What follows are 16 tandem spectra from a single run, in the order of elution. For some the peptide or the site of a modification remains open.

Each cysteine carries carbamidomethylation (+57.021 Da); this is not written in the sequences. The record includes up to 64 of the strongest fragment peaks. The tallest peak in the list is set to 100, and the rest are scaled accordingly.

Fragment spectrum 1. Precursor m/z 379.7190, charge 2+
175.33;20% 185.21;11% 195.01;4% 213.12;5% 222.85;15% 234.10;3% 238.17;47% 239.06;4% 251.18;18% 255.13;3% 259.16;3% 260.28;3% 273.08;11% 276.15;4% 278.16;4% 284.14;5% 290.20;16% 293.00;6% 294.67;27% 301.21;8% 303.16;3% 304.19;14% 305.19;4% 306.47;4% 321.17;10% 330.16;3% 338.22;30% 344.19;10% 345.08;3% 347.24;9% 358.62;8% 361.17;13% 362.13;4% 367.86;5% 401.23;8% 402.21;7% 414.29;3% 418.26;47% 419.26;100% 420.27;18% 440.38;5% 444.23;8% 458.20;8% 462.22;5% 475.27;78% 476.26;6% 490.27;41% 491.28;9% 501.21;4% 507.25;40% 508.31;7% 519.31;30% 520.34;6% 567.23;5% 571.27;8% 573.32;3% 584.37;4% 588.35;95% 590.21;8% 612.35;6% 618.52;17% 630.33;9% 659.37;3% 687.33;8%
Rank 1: GILGGWR
Match confidence: medium, 80%
Fragment assignments: y4^2+ at 238.17, b3 at 284.14, y5^2+ at 294.67, y2-NH3 at 344.19, y2 at 361.17, y2 isotope at 362.13, y3-NH3 at 401.23, y3 at 418.26, y4-NH3 at 458.20, y4 at 475.27, y4 isotope at 476.26, b6 at 584.37, y5 at 588.35

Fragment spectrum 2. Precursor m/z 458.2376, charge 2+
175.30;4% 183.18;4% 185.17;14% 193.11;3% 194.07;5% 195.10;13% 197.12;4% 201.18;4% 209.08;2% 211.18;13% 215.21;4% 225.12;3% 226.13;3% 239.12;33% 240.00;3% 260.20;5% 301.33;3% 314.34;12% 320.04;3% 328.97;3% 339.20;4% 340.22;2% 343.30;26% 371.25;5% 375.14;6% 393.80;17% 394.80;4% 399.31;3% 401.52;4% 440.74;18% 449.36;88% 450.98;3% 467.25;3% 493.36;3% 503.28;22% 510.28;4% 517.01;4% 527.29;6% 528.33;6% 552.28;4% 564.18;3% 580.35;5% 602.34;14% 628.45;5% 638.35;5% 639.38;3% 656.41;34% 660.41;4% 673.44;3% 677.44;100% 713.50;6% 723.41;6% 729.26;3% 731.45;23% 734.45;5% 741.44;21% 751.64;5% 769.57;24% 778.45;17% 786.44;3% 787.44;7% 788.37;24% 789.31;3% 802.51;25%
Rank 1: HTPLYER
Match confidence: medium, 70%
Fragment assignments: y1 at 175.30, a2 at 211.18, b2 at 239.12, y3 at 467.25, y4 at 580.35, y5-NH3 at 660.41, y5 at 677.44, b6-H2O at 723.41, b6 at 741.44, y6 at 778.45

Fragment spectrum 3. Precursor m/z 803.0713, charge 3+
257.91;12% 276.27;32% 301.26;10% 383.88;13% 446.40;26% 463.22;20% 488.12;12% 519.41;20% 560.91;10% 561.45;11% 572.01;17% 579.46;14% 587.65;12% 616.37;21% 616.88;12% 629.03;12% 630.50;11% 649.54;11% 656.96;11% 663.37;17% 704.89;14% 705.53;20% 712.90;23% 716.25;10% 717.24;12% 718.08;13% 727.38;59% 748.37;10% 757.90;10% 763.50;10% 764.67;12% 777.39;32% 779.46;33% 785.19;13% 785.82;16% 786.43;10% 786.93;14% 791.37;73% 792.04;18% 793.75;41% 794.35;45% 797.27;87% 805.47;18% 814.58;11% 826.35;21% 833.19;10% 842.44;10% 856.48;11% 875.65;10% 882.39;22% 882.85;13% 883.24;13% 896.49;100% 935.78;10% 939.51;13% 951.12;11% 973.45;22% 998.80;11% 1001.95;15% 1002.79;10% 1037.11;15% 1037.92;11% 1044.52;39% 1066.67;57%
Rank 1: RGREPLSEASNQQQPLPGGEEK
Match confidence: fairly high, 90%
PTMs: none; Calculated mass: 2406.1888 Da; Intensity explained: 38%; From protein: Anillin (Anln, Q8K298); Location: 39-60; Residues whose order the peaks leave open: R1-Q13, P15-L16, G18-E20, E21-K22
Fragment assignments: y2 at 276.27, y5 at 519.41, y6 at 616.37, b13^2+ at 727.38, b7-NH3 at 779.46, b14^2+ at 791.37, precursor-H2O^3+ at 797.27, y8 at 826.35, b16^2+ at 896.49, b20^2+ at 1066.67

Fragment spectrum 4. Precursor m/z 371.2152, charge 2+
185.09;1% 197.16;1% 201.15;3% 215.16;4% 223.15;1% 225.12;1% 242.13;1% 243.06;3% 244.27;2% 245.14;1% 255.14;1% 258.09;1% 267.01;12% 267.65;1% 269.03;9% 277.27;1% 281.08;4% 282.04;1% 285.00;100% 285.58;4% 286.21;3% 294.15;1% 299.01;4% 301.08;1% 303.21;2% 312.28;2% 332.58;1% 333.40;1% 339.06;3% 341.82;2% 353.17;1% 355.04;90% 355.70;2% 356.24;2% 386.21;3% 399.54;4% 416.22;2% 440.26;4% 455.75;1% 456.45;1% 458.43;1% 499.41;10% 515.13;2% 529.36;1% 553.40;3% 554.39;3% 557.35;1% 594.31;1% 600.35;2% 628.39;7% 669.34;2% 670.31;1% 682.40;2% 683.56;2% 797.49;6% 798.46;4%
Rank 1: no peptide assigned

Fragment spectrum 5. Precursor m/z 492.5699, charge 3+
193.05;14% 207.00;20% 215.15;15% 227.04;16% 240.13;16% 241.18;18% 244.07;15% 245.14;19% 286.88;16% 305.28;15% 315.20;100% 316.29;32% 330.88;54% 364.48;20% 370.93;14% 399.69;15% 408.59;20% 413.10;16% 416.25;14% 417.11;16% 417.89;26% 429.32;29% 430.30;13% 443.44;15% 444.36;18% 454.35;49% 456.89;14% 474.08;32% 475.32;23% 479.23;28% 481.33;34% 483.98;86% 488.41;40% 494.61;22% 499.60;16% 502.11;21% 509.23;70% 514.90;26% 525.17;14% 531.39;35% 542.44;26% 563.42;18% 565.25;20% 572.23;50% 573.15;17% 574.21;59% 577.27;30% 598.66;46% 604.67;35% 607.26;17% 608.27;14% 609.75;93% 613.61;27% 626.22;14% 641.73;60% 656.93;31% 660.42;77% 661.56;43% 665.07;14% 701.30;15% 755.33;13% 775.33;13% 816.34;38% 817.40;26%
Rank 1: RSAPCEDPFTPAK
Match confidence: high, 99%
PTMs: only the fixed ones; Calculated mass: 1474.6875 Da; Intensity explained: 25%; From protein: Nuclear pore complex protein Nup153 (Nup153, E9Q3G8); Location: 585-597; Residues whose order the peaks leave open: R1-S2, A3-C5, T10-K13
Fragment assignments: b2 at 244.07, b5^2+ at 286.88, y3 or b3 at 315.20, y6^2+ at 330.88, b7^2+ at 408.59, y4 at 416.25, y5 at 563.42, b5 at 572.23, b5 isotope at 573.15, y6 or y12^2+ at 660.42, b6 at 701.30, y7 at 775.33, b7 at 816.34, b7 isotope at 817.40

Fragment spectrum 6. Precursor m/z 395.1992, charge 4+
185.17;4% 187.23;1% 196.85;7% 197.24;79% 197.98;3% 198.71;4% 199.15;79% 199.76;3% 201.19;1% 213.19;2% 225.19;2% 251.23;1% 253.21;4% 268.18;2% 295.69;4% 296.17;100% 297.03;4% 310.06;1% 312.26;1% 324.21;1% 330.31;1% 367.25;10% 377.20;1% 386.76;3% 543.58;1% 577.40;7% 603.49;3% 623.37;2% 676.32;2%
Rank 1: MEEDSIHLPTHLR
Match confidence: low, 60%
Fragment assignments: b10^2+ at 577.40, y5 at 623.37

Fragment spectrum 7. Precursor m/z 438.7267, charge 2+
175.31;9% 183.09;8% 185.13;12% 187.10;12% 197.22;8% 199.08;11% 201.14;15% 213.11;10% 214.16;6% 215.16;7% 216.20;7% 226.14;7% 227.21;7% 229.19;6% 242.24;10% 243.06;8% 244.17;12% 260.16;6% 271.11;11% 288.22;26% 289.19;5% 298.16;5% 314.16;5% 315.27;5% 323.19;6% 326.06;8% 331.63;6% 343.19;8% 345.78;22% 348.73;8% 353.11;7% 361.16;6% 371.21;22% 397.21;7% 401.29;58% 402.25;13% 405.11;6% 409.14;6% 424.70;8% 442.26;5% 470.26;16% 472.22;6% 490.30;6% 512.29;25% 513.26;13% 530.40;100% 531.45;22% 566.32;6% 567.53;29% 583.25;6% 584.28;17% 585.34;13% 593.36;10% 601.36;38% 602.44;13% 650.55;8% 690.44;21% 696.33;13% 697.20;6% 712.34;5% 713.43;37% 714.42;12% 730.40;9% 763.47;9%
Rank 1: unidentified

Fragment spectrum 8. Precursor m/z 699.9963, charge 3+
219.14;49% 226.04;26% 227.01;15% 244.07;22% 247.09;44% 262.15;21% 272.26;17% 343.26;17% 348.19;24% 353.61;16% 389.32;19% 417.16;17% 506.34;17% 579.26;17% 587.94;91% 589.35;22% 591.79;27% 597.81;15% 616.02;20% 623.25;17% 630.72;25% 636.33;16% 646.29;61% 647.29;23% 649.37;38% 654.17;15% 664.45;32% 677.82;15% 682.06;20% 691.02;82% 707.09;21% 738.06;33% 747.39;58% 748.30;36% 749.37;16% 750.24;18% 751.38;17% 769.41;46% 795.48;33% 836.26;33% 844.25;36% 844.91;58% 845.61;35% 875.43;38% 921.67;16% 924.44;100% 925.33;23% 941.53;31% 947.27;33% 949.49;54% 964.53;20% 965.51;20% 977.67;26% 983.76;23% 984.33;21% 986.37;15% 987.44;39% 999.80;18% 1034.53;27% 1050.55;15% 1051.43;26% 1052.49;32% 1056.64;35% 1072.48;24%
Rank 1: HGGLEETAEPQLEASCLEK
Match confidence: fairly high, 90%
PTMs: only the fixed ones; Calculated mass: 2096.9684 Da; Intensity explained: 19%; From protein: Nucleolar pre-ribosomal-associated protein 1 (Urb1, Q571H0); Location: 2035-2053; Residues whose order the peaks leave open: H1-E6, T7-A8, P10-Q11, E13-A14, S15-C16, L17-K19
Fragment assignments: y3 at 389.32, y10^2+ at 587.94, b6 at 623.25, y5 at 636.33, b8 at 795.48, y7 at 836.26, b9 or y16^2+ at 924.44, y8 at 949.49

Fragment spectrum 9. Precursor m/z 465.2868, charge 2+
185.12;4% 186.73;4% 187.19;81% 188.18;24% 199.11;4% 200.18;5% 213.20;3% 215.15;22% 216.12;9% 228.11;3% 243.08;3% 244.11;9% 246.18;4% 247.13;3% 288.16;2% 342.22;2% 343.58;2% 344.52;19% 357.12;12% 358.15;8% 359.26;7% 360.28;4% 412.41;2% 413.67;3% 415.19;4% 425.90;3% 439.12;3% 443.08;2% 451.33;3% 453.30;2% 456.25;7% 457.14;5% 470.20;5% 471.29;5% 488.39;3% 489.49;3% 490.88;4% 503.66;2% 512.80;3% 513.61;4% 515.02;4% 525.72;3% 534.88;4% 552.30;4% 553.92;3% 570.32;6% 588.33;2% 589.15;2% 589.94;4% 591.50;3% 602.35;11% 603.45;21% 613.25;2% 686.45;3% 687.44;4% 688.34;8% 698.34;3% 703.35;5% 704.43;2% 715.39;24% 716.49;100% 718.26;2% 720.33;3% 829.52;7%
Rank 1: TLINELVK
Match confidence: fairly high, 95%
PTMs: none; Calculated mass: 928.5593 Da; Intensity explained: 29%; From protein: Cytoplasmic dynein 1 heavy chain 1 (Dync1h1, Q9JHU4); Location: 4448-4455; Residues whose order the peaks leave open: T1-L2, V7-K8
Fragment assignments: a2 at 187.19, b2 at 215.15, y2 at 246.18, y3-NH3 at 342.22, y3 at 359.26, y4 at 488.39, y5 at 602.35, y6 at 715.39

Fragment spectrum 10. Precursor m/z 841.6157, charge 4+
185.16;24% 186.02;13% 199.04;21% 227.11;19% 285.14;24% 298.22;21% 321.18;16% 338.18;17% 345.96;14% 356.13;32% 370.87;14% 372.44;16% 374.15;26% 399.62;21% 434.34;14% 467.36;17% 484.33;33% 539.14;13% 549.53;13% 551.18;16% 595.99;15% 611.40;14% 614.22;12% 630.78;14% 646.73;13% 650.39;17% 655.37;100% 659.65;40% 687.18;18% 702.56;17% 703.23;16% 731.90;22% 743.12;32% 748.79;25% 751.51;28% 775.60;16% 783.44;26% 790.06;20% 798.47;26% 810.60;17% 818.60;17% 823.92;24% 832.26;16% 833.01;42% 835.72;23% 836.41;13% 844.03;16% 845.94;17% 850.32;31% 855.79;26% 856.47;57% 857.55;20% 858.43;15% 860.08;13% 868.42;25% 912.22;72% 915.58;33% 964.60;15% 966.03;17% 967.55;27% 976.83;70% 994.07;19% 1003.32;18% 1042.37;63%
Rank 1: IALESVGQPEEQMESGNCSGGDDDWTHLSSK
Match confidence: fairly high, 90%
PTMs: only the fixed ones; Calculated mass: 3362.4303 Da; Intensity explained: 36%; From protein: Sequestosome-1 (Sqstm1, Q64337); Location: 316-346; Residues whose order the peaks leave open: I1-A2, E4-Q8, E10-Q12, G16-S19, G21-H27, S29-K31
Fragment assignments: b2 at 185.16, b3 at 298.22, y3 at 321.18, y4 at 434.34, y11^2+ at 630.78, y6-NH3 at 655.37, y12^2+ at 659.65, b8 at 798.47, y22^3+ at 823.92, y23^3+ at 856.47, y16^2+ at 868.42, y17^2+ at 912.22, y18^2+ at 976.83, y19^2+ at 1042.37

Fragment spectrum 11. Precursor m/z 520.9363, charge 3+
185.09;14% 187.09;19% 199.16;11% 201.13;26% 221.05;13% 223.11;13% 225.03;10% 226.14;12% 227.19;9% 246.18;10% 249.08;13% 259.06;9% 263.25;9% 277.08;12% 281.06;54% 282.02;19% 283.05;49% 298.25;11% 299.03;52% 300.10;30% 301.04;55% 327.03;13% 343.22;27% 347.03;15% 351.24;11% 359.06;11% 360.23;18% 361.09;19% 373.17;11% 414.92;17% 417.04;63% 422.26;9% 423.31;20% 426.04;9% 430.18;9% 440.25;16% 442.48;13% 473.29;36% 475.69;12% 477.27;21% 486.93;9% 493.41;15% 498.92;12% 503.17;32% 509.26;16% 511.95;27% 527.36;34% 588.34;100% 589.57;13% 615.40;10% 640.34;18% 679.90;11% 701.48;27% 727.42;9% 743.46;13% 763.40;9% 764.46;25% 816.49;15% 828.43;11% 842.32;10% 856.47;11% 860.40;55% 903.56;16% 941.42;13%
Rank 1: TPQISMSDIDLNVK
Match confidence: high, 99%
PTMs: none; Calculated mass: 1559.7865 Da; Intensity explained: 36%; From protein: AHNAK nucleoprotein (Ahnak, E9Q616); Location: 4294-4307; Residues whose order the peaks leave open: T1-P2, Q3-I4, V13-K14
Fragment assignments: b2 at 199.16, y2 at 246.18, a3 at 299.03, y3-NH3 at 343.22, y6^2+ at 351.24, y3 at 360.23, b7^2+ at 373.17, b4-H2O at 422.26, b4 at 440.25, y4 at 473.29, b5 at 527.36, y5 at 588.34, b6-H2O at 640.34, y6 at 701.48, y7 at 816.49, b8 at 860.40, y8 at 903.56

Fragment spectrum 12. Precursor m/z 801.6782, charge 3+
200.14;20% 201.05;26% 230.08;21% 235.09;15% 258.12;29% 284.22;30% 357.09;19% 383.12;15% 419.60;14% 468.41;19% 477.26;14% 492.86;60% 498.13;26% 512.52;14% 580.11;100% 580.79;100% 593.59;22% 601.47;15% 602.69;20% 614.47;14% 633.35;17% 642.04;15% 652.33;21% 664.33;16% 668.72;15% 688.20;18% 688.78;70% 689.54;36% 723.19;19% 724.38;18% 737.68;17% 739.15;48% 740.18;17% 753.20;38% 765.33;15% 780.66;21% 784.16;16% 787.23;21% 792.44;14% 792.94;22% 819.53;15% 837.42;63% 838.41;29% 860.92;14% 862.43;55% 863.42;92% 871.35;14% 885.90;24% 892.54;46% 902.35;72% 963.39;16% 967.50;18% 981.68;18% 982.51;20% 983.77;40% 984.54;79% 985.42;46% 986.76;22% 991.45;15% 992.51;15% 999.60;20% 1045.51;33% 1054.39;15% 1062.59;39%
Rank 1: HPEIFVNFMEPCYSSCTER
Match confidence: high, 99%
PTMs: only the fixed ones; Calculated mass: 2402.0130 Da; Intensity explained: 35%; From protein: Nuclear pore complex protein Nup214 (Nup214, Q80U93); Location: 283-301; Residues whose order the peaks leave open: H1-P2, E3-I4, F5-V6, M9-E10, S15-R19
Fragment assignments: b2 at 235.09, b4 at 477.26, b8^2+ at 492.86, y9^2+ at 580.11, y5 at 652.33, b6 at 723.19, y6 at 739.15, y6 isotope at 740.18, y12^2+ at 784.16, b7 at 837.42, b7 isotope at 838.41, y7 at 902.35, b8-NH3 at 967.50, b8 at 984.54, b8 isotope at 985.42, y8 at 1062.59

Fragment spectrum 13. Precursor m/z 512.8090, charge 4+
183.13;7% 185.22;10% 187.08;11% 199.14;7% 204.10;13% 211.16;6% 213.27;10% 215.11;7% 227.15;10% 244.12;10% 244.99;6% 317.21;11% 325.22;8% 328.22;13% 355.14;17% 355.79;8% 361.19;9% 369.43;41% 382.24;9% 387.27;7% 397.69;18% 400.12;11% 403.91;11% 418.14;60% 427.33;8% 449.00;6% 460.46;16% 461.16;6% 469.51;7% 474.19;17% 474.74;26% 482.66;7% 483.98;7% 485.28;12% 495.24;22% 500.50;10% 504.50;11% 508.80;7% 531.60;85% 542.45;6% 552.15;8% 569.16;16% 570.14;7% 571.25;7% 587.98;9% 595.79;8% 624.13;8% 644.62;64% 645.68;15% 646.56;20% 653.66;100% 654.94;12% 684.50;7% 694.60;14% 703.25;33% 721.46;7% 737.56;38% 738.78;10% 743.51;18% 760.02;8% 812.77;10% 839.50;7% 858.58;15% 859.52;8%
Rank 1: RKPEIIPLNEDVLLTLGK
Match confidence: high, 99%
PTMs: none; Calculated mass: 2047.2041 Da; Intensity explained: 52%; From protein: Centromere protein K (Cenpk, Q9ESN5); Location: 79-96; Residues whose order the peaks leave open: R1-P3, E4-I6, P7-E10, L13-T15, G17-K18
Fragment assignments: y2-NH3 at 187.08, y2 at 204.10, y3 at 317.21, b6^2+ at 369.43, b3 at 382.24, y4 or b7^2+ at 418.14, b9^2+ or y5 at 531.60, b10^2+ at 595.79, y6 at 644.62, y6 isotope at 645.68, b11^2+ at 653.66, b12^2+ at 703.25, b6 at 737.56, y7 at 743.51, y8 at 858.58, y8 isotope at 859.52

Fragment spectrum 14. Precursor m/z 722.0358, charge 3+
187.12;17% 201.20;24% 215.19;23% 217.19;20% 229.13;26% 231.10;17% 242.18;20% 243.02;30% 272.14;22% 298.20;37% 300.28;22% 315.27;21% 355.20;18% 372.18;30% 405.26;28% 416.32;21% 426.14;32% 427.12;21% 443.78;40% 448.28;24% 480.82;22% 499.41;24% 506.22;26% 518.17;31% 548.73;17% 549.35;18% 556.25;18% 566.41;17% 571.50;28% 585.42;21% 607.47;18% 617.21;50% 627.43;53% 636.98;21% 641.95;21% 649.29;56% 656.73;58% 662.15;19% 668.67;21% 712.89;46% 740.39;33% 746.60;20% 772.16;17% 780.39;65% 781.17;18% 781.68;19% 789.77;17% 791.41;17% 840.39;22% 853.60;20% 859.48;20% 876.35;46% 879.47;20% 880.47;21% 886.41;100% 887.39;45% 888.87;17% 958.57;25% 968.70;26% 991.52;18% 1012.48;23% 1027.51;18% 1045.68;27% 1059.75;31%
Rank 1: IEELAAILPAEQPTAPEEDK
Match confidence: high, 99%
PTMs: none; Calculated mass: 2163.0947 Da; Intensity explained: 30%; From protein: (E3-independent) E2 ubiquitin-conjugating enzyme UBE2O (Ube2o, Q6ZPJ3); Location: 750-769; Residues whose order the peaks leave open: I1-E3, P9-Q12, P13-A15, P16-K20
Fragment assignments: a2 at 215.19, b3 at 372.18, y8^2+ at 443.78, b5 at 556.25, y5 at 617.21, b6 at 627.43, y12^2+ at 656.73, y13^2+ at 712.89, b7 at 740.39, y16^2+ at 840.39, b8 at 853.60, y8 at 886.41, y8 isotope at 887.39

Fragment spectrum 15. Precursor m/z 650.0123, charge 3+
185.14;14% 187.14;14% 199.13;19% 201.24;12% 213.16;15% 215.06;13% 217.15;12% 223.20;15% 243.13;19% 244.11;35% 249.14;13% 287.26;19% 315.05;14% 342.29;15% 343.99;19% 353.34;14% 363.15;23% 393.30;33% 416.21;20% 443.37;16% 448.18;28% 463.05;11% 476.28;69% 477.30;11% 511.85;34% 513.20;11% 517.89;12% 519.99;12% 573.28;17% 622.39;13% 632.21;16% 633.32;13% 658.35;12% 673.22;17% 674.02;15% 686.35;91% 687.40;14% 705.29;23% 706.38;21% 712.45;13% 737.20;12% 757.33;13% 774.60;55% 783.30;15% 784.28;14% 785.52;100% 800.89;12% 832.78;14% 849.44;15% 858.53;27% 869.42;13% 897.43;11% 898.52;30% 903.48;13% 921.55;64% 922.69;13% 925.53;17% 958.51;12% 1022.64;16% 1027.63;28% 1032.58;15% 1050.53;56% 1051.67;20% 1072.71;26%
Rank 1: LTVGAMIVEEMRAAIESK
Match confidence: fairly high, 90%
PTMs: none; Calculated mass: 1947.0169 Da; Intensity explained: 35%; From protein: DNA polymerase eta (Polh, Q9JJN0); Location: 189-206; Residues whose order the peaks leave open: L1-T2, V3-M6, E10-M11, R12-A14, E16-K18
Fragment assignments: a2 at 187.14, b2 at 215.06, y2-NH3 at 217.15, y3 at 363.15, b8^2+ at 393.30, y4 at 476.28, y4 isotope at 477.30, y9^2+ at 517.89, b6 at 573.28, y11^2+ at 632.21, b7 at 686.35, b7 isotope at 687.40, b14^2+ at 737.20, y7 at 774.60, b8 at 785.52

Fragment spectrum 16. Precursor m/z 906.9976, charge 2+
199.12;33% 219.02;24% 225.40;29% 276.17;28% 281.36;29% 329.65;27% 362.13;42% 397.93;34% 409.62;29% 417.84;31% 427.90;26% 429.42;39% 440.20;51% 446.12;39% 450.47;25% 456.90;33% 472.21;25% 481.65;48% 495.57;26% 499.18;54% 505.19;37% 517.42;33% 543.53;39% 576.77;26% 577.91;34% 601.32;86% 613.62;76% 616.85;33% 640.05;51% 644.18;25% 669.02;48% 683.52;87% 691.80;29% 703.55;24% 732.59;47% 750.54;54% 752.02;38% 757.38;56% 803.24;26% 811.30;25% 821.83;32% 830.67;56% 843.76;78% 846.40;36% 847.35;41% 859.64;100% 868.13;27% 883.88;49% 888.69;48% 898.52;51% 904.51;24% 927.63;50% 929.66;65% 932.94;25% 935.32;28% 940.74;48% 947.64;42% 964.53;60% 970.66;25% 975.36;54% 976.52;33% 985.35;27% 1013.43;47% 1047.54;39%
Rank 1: no confident match

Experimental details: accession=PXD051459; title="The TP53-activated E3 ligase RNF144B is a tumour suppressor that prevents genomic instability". The sample was sourced from Mus musculus. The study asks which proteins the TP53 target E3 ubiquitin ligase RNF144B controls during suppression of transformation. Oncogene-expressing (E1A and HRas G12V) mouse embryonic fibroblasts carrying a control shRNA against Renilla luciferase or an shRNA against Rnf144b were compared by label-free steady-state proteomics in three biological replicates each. The sample: material: oncogene-expressing (E1A, HRas G12V) mouse embryonic fibroblasts; genotype: control shRNA (Renilla); medium: DMEM with 10% FBS. Digestion protease: trypsin. The peptide ions were fragmented by HCD; the mass spectrometer was Orbitrap Eclipse. Fragment tolerance: 0.5 m/z.